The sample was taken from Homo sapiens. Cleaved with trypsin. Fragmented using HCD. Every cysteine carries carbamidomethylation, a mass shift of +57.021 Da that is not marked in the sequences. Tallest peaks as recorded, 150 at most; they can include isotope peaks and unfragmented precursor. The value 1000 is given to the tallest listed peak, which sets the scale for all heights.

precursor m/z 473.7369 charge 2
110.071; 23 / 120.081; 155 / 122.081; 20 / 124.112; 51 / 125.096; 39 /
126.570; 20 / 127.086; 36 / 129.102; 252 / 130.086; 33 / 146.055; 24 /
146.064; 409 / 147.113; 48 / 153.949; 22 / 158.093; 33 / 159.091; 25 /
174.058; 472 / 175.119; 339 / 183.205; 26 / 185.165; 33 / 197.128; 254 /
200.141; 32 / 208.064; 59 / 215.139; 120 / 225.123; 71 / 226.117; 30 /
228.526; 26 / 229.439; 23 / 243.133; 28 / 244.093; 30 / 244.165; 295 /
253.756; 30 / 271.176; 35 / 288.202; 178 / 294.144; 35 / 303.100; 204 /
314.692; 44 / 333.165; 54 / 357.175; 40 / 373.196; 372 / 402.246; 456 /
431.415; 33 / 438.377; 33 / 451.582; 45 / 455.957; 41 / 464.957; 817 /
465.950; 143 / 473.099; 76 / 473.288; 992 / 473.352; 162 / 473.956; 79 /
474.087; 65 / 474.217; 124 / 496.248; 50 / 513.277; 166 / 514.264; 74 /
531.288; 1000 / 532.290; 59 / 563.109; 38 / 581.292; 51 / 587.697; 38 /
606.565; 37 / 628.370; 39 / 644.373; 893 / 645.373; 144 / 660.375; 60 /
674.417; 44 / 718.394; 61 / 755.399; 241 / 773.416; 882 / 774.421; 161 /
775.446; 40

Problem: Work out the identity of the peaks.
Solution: 146.064 a1, 158.093 y1-NH3, 174.058 b1, 175.119 y1, 215.139 internal-EL-CO, 225.123 internal-EL-H2O, 243.133 internal-EL, 244.093 internal-EN, 271.176 y2-NH3, 288.202 y2, 303.100 b2, 357.175 internal-LEN, 402.246 y3, 513.277 y4-H2O, 514.264 y4-NH3, 531.288 y4, 532.290 y4 isotope, 644.373 y5, 645.373 y5 isotope, 755.399 y6-H2O, 773.416 y6, 774.421 y6 isotope

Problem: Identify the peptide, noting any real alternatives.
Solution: (+42.01)-MELENIR 0.99

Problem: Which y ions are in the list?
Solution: y1, y2, y3, y4, y5 and y6.